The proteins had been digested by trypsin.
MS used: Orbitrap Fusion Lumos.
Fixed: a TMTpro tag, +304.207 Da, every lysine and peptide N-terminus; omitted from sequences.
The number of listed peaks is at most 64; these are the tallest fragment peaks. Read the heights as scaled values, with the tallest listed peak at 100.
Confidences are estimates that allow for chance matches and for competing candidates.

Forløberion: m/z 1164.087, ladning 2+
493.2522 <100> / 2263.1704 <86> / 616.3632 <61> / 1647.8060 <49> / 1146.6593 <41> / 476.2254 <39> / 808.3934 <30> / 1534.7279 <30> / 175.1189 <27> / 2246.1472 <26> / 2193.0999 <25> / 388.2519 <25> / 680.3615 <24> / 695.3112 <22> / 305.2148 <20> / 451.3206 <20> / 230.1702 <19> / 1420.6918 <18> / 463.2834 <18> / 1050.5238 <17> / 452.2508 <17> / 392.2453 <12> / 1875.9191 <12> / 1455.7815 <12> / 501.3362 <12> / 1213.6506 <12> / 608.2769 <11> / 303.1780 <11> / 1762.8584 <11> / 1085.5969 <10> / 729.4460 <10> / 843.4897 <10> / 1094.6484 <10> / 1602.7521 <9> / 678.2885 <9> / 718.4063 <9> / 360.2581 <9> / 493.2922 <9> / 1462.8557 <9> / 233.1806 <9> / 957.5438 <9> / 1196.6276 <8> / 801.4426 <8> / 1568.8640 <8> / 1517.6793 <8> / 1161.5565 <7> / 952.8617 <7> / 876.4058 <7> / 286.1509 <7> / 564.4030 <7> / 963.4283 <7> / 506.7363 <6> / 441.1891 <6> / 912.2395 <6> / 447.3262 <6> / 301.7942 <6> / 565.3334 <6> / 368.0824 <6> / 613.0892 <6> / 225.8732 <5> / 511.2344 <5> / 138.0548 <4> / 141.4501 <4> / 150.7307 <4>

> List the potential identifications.
M[Oxidation]LDINNQQLELSDW[Trp->Kynurenin]QR - 90%

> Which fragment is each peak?
175.1189 -> y1 +R | 303.1780 -> y2 +Q | 493.2522 -> y3 +W[Trp->Kynurenin] | 608.2769 -> y4 +D | 695.3112 -> y5 +S | 808.3934 -> y6 +L | 1050.5238 -> y8 +LE | 1420.6918 -> y11 +NQQ | 1534.7279 -> y12 +N | 1647.8060 -> y13 +I | 1875.9191 -> y15 +LD | 452.2508 -> b1 +M[Oxidation] | 565.3334 -> b2 +L | 680.3615 -> b3 +D | 286.1509 -> y2-NH3 | 476.2254 -> y3-NH3 | 678.2885 -> y5-NH3 | 1161.5565 -> y9-NH3 | 501.3362 -> b2-CH4SO | 616.3632 -> b3-CH4SO | 729.4460 -> b4-CH4SO | 843.4897 -> b5-CH4SO | 1085.5969 -> b7-CH4SO | 1213.6506 -> b8-CH4SO | 1455.7815 -> b10-CH4SO | 1568.8640 -> b11-CH4SO | 305.2148 -> cleaved tag

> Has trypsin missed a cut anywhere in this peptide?
No.

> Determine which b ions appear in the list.
b1, b2 and b3.

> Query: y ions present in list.
y1, y2, y3, y4, y5, y6, y8, y11, y12, y13 and y15.

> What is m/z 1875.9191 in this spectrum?
m/z 1875.9191: y15, the last 15 residues (LDINNQQLELSDWQR), charge 1+.